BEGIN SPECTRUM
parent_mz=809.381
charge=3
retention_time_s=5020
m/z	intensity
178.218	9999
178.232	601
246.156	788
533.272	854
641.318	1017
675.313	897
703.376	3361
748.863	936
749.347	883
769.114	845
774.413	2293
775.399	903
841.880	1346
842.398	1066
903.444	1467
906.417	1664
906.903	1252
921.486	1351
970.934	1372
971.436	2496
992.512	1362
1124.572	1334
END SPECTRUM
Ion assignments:
y2+ +AR	246.156
y5+ +TAD	533.272
y7+ +GL	703.376
y8+ +A	774.413
y9+ +F	921.486
y10+ +A	992.512
y14++	748.863
Possible identities: {"K(+114.04)IC(+57.02)ALDDNVC(+57.02)MAFAGLTADAR": "90%"}
Calculated mass: 2425.1188 Da
Backbone bonds with an ion: 7 of 20
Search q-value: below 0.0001
Protein match: Proteasome subunit alpha type-7 (PSMA7, O14818)
Protein's organism: Homo sapiens
Measured neutral mass: 2425.121 Da
Order not shown by the fragments: K1-D7, N8-M11, G15-L16, T17-D19, A20-R21

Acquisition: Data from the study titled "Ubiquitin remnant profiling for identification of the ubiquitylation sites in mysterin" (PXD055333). The biological source of the sample is Homo sapiens. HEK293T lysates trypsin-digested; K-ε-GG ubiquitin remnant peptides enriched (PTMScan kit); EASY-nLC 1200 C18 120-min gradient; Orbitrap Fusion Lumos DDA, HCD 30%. Experimental condition: strain: HEK293T; material: cells; genotype: mysterin RING finger and RZ finger mutant (H4014N/H4509A) overexpression; extract: K-ε-GG ubiquitin remnant peptide enrichment. Digestion was done with trypsin. Tandem mass spectra were obtained on Orbitrap Fusion Lumos by means of HCD fragmentation.